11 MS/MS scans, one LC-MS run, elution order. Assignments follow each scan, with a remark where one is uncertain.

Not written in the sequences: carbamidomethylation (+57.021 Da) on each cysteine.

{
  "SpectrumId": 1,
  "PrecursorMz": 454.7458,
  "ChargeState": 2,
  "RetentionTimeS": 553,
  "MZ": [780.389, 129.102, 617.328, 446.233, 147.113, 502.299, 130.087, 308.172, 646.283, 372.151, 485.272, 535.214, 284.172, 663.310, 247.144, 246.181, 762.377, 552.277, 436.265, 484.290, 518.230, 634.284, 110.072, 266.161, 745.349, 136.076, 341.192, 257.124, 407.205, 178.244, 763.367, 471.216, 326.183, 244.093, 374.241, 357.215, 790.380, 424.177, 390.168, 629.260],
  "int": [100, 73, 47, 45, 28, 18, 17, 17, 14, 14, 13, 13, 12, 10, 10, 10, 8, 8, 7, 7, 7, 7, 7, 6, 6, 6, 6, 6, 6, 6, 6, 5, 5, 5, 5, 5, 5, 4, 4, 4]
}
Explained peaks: 780.389 -> y6 | 129.102 -> y1-H2O | 617.328 -> y5 | 446.233 -> parent-NH3 2+ | 147.113 -> y1 | 502.299 -> y4 | 130.087 -> y1-NH3 | 646.283 -> b5-NH3 | 372.151 -> int. DQQ | 485.272 -> y4-NH3 | 535.214 -> int. YDQQ | 663.310 -> b5 | 246.181 -> y2 | 762.377 -> b6 | 484.290 -> y4-H2O | 518.230 -> b4-NH3 | 745.349 -> b6-NH3 | 136.076 -> Y immonium | 257.124 -> int. QQ | 763.367 -> y6-NH3 | 244.093 -> int. DQ | 374.241 -> y3 | 357.215 -> y3-NH3 | 390.168 -> b3-NH3
Putative IDs:
- KYDQQVK - high, 99%

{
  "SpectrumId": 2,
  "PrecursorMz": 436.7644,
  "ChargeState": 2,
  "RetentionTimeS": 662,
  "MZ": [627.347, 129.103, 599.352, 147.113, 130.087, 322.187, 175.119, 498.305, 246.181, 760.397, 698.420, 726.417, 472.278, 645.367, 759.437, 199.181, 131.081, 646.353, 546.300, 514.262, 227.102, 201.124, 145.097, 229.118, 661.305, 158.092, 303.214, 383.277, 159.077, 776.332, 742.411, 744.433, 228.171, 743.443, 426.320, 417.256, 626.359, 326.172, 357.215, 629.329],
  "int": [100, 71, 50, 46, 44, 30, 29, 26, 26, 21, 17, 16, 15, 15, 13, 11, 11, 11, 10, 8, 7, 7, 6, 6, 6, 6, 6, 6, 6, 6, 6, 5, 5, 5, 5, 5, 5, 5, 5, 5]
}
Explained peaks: 627.347 -> b5 | 129.103 -> y1-H2O | 599.352 -> a5 | 147.113 -> y1 | 130.087 -> y1-NH3 | 498.305 -> b4 | 246.181 -> y2 | 698.420 -> a6 | 726.417 -> b6 | 759.437 -> y6 | 199.181 -> a2 | 646.353 -> y5 | 514.262 -> int. IRDE | 383.277 -> b3 | 742.411 -> y6-NH3 | 228.171 -> y2-H2O | 357.215 -> y3-H2O | 629.329 -> y5-NH3
Putative IDs:
- IIRDEVK - high, 99%
Another precursor seems to contribute: IDVENKR [z=2] - 175.119 -> y1 | 229.118 -> b2 | 303.214 -> y2 | 417.256 -> y3 | 546.300 -> y4 | 645.367 -> y5 | 760.397 -> y6

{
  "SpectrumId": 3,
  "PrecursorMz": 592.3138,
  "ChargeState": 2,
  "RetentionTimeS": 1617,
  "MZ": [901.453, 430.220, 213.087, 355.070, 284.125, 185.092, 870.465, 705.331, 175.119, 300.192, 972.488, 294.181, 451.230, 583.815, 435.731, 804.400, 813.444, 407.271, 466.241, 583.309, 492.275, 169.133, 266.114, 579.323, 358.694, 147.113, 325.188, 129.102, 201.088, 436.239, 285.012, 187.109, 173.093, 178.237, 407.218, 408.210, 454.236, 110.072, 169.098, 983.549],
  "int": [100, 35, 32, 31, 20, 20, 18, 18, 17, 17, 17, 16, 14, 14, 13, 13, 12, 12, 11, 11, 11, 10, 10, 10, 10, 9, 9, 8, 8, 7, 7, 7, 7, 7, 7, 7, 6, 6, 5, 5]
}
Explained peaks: 870.465 -> y7 | 175.119 -> y1 | 583.815 -> parent-H2O 2+ isotope | 435.731 -> y7 2+ | 813.444 -> y6 | 466.241 -> y3 | 583.309 -> parent-H2O 2+ | 492.275 -> y8 2+ | 579.323 -> y4 | 358.694 -> y5 2+ | 201.088 -> b2 | 173.093 -> a2 | 407.218 -> y6 2+ | 110.072 -> H immonium | 983.549 -> y8
Putative IDs:
- EALGPHIYQR - high, 99%

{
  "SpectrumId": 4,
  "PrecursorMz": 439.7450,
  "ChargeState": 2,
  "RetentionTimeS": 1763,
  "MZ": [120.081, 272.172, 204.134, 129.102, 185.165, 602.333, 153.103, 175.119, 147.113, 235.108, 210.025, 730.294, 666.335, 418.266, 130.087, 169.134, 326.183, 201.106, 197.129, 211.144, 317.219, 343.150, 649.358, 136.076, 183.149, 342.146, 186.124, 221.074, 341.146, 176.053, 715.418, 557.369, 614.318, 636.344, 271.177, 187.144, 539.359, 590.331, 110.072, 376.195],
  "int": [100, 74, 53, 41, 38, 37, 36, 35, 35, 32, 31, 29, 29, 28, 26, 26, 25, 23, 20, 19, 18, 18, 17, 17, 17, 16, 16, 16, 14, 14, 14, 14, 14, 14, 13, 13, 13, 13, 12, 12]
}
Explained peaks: 129.102 -> y1-H2O | 185.165 -> a2 | 602.333 -> y5-CH4SO | 147.113 -> y1 | 666.335 -> y5 | 130.087 -> y1-NH3 | 326.183 -> b3-H2O | 715.418 -> y6-CH4SO
Putative IDs:
- VLMQM(+15.99)LK - low, 50%
- VLM(+15.99)QMLK - low, 40%
Localization is not certain.

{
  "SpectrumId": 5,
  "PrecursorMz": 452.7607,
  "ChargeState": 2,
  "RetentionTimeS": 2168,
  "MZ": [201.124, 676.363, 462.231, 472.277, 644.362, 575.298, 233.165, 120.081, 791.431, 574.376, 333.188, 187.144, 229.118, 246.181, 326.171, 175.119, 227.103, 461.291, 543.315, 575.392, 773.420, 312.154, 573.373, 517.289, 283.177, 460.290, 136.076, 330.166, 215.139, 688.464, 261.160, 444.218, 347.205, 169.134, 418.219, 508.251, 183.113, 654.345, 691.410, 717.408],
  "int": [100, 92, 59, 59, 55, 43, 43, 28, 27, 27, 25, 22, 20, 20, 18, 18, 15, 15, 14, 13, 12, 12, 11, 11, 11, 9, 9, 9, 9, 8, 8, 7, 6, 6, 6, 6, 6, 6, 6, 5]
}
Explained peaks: 472.277 -> y4 | 644.362 -> y6 | 233.165 -> a2 | 120.081 -> F immonium | 791.431 -> y7 | 246.181 -> y2 | 326.171 -> int. PEV | 543.315 -> y5 | 773.420 -> y7-H2O | 261.160 -> b2
Putative IDs:
- IFTAPEVK - high, 99%
Another precursor seems to contribute: DLTLETGR [z=2] - 175.119 -> y1 | 229.118 -> b2 | 330.166 -> b3 | 333.188 -> y3 | 462.231 -> y4 | 676.363 -> y6

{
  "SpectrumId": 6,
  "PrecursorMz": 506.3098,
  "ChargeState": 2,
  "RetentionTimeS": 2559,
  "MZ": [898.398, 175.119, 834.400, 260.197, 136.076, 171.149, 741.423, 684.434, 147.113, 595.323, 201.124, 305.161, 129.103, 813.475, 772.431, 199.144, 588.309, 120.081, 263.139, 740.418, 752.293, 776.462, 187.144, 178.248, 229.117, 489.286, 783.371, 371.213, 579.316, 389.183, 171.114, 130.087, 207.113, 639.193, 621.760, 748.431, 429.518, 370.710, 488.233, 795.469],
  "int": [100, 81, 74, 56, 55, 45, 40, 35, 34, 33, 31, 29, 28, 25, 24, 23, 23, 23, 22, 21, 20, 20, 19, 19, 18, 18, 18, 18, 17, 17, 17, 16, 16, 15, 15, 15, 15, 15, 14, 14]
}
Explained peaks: 260.197 -> y2 | 171.149 -> a2 | 684.434 -> y6 | 147.113 -> y1 | 129.103 -> y1-H2O | 813.475 -> y7 | 199.144 -> b2 | 130.087 -> y1-NH3 | 795.469 -> y7-H2O
Putative IDs:
- VVEPEVVLK - high, 99%

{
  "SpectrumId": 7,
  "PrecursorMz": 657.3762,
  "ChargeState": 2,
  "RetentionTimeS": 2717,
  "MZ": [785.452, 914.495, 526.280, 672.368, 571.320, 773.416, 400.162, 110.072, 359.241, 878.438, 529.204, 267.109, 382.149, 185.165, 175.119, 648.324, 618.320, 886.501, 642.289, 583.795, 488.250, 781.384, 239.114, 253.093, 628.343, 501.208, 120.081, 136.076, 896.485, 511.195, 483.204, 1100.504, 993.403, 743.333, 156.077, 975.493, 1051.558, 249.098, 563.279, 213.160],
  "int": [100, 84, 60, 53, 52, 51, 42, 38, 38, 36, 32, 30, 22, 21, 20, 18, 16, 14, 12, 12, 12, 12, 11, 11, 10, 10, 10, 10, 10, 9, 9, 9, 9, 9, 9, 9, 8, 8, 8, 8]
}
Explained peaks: 773.416 -> y8 | 886.501 -> y9 | 563.279 -> y6
Putative IDs:
- LGASVIPISGGNTK - low, 60%

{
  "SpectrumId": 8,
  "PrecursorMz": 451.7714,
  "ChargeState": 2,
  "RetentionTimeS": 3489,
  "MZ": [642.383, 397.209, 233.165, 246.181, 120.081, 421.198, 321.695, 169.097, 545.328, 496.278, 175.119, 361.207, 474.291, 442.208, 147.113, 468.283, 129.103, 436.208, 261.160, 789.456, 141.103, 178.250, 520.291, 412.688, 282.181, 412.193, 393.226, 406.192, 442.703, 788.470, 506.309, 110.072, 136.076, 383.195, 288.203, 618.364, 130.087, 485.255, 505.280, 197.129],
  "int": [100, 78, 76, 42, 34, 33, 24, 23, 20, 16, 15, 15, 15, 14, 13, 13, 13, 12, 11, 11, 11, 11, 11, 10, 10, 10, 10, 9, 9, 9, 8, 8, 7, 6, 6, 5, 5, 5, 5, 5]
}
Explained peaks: 642.383 -> y6 | 397.209 -> int. PAID | 233.165 -> a2 | 246.181 -> y2 | 120.081 -> F immonium | 321.695 -> y6 2+ | 169.097 -> int. PA | 545.328 -> y5 | 496.278 -> int. PAIDV | 361.207 -> y3 | 474.291 -> y4 | 147.113 -> y1 | 129.103 -> y1-H2O | 261.160 -> b2 | 789.456 -> y7 | 141.103 -> int. PA-CO | 282.181 -> int. PAI | 130.087 -> y1-NH3
Putative IDs:
- IFPAIDVK - high, 99%

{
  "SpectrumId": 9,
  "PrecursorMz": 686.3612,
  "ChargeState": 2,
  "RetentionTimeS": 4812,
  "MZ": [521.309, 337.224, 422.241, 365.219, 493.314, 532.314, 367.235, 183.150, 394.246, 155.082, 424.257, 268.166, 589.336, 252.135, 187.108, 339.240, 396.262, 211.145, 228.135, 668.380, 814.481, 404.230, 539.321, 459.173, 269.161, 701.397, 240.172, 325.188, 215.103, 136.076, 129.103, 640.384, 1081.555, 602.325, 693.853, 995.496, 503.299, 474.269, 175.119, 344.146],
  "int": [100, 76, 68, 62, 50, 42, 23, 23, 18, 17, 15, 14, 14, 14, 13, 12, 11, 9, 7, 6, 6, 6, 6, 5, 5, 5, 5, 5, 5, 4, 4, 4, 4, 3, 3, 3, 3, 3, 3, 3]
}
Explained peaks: 187.108 -> a2 | 814.481 -> y8 | 459.173 -> b4 | 701.397 -> y7 | 215.103 -> b2 | 129.103 -> y1-H2O | 602.325 -> y6 | 474.269 -> y5 | 344.146 -> b3
Putative IDs:
- DVEDVLVQAAANK - fairly high, 90%

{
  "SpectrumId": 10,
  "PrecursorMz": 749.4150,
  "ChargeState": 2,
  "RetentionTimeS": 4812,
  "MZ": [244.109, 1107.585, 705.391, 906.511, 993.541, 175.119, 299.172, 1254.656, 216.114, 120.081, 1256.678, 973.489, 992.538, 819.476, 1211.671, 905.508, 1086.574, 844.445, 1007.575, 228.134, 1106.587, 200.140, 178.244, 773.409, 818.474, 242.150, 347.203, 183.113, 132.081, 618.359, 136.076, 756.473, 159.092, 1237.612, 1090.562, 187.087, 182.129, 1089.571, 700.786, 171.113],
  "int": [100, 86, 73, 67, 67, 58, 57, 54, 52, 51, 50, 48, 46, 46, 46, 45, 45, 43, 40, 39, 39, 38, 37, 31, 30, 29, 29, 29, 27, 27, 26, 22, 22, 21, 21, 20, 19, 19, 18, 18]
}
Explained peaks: 175.119 -> y1 | 299.172 -> b3 | 1256.678 -> y11 | 973.489 -> y8 | 1086.574 -> y9 | 844.445 -> y7 | 773.409 -> y6 | 242.150 -> b2 | 159.092 -> W immonium
Putative IDs:
- IQGLLEAGWQQVR - high, 99%
Another precursor seems to contribute: GWFNSSLSTAVATR [z=2] - 244.109 -> b2 | 347.203 -> y3 | 618.359 -> y6 | 705.391 -> y7 | 818.474 -> y8 | 905.508 -> y9 | 992.538 -> y10 | 1106.587 -> y11

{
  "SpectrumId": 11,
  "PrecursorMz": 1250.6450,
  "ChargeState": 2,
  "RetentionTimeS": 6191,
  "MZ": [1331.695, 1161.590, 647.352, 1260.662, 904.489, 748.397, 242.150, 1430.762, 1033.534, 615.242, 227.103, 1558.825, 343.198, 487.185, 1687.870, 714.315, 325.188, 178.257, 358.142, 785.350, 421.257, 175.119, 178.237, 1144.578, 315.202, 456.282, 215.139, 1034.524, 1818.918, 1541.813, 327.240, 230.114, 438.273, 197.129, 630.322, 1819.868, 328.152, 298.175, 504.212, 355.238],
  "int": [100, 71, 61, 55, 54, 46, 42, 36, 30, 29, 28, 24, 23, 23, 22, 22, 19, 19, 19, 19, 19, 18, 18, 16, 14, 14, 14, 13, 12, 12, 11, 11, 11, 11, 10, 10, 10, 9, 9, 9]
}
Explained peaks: 1331.695 -> y12 | 1161.590 -> y10 | 647.352 -> y5 | 1260.662 -> y11 | 904.489 -> y8 | 748.397 -> y6 | 242.150 -> b3 | 1430.762 -> y13 | 1033.534 -> y9 | 615.242 -> int. PEMEQ | 227.103 -> int. PE | 1558.825 -> y14 | 487.185 -> int. PEME | 1687.870 -> y15 | 714.315 -> int. PEMEQV | 358.142 -> int. PEM | 421.257 -> y3 | 175.119 -> y1 | 456.282 -> b5 | 215.139 -> int. IT | 1818.918 -> y16 | 327.240 -> a4 | 438.273 -> b5-H2O | 197.129 -> int. IT-H2O | 630.322 -> y5-NH3 | 328.152 -> int. TPE | 298.175 -> int. VTP | 355.238 -> b4
Putative IDs:
- AGLITPEMEQVAVQEGVTPEFVR - high, 99%

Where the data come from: The sample analysed here came from Moorella thermoacetica ATCC 39073. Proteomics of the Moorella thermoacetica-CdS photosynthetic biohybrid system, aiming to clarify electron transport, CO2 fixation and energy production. Recorded for this sample: strain: ATCC 39073. Cleaved with trypsin. Note that the data were acquired on Orbitrap Fusion Lumos with HCD fragmentation.